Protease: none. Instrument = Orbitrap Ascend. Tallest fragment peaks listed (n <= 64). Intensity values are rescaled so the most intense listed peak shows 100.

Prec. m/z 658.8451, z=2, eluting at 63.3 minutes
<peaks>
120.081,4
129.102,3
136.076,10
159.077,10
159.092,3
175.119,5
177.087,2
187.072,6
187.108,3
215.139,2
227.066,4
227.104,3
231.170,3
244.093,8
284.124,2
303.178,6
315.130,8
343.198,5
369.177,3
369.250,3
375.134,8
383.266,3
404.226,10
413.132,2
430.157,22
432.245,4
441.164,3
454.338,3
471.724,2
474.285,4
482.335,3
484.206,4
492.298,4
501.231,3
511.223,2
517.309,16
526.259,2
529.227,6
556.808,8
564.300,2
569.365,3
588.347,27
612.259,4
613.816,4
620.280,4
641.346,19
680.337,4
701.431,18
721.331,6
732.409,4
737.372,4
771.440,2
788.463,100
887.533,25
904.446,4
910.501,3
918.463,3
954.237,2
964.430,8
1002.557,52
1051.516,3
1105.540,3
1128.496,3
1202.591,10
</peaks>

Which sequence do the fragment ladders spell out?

Precursor at m/z 658.8451 and 2+, hence neutral mass 1315.676 Da.

The y-ion series, read from the C-terminus, with a start of 19.018 (water plus a proton):
y1 175.119: +156.101 = R
y2 303.178: +128.059 = Q
y3 404.226: +101.048 = T
y4 517.309: +113.083 = L/I
y5 588.347: +71.038 = A
y6 701.431: +113.084 = L/I
y7 788.463: +87.032 = S
y8 887.533: +99.070 = V
y9 1002.557: +115.024 = D
Subtract the last y ion from the whole peptide (MH+): 314.13 = a mass that would fit Q + W

b ladder, read from the N-terminal end, beginning with a proton (1.007):
b ion 187.072: +186.065 = a mass that would fit W, or A + D, or E + G
b ion 315.130: +128.058 = Q
b ion 430.157: +115.027 = D
b ion 529.227: +99.070 = V

Combined: [gap 186.065]QDVSLALTQR. These steps give only the mass of each gap. Mass does not tell L from I, so L stands for either.

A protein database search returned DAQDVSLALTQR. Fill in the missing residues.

Gap 186.065 -> DA (186.064)
The whole peptide comes to 1315.673 Da, against 1315.676 measured.

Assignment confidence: 99%
Peak assignments: 175.119 [y1] | 303.178 [y2] | 404.226 [y3] | 517.309 [y4] | 588.347 [y5] | 701.431 [y6] | 788.463 [y7] | 887.533 [y8] | 1002.557 [y9] | 187.072 [b2] | 315.130 [b3] | 430.157 [b4] | 529.227 [b5] | 771.440 [y7-NH3] | 556.808 [y10-H2O(2+)] | 413.132 [b4-NH3] | 159.077 [a2] | 501.231 [a5] | 187.108 [internal-VS] | 215.139 [internal-LT] | 244.093 [internal-QD] | 343.198 [internal-LTQ]